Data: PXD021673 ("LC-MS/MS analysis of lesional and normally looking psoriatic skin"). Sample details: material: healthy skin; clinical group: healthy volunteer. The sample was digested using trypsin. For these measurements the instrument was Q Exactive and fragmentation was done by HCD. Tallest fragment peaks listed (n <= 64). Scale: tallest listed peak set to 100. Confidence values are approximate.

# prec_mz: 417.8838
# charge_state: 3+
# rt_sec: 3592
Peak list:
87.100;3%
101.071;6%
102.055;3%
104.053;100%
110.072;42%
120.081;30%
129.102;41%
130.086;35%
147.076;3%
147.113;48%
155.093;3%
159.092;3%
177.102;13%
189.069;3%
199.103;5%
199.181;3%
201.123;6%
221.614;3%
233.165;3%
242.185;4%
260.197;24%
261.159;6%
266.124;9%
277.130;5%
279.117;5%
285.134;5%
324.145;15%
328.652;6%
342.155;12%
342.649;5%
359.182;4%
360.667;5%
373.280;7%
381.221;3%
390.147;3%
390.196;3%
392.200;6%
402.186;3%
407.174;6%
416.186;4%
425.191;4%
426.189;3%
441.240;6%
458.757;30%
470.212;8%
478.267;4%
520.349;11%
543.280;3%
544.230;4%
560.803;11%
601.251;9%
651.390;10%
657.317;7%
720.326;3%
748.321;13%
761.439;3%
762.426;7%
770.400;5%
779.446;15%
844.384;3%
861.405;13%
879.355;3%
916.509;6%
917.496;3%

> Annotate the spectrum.
ion	m/z
imm. Q	101.071
imm. M	104.053
imm. H	110.072
imm. F	120.081
y1-H2O	129.102
y1-NH3	130.086
y1	147.113
b2	189.069
int(FL-CO)	233.165
y2-H2O	242.185
y2	260.197
int(FL)	261.159
int(HQ)	266.124
int(MF)	279.117
int(FH)	285.134
int(GFH)	342.155
y3	373.280
int(MFL)	392.200
int(QMF)	407.174
y7++	458.757
int(GFHQ)	470.212
y4	520.349
int(FHQM)	544.230
y9++	560.803
b5	601.251
y5	651.390
y6-NH3	762.426
y6	779.446
b7	879.355
y7	916.509

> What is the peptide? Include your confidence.
MGFHQMFLLK [very high]

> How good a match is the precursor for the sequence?
Calculation gives m/z 417.8841, hence an error of -0.7 ppm.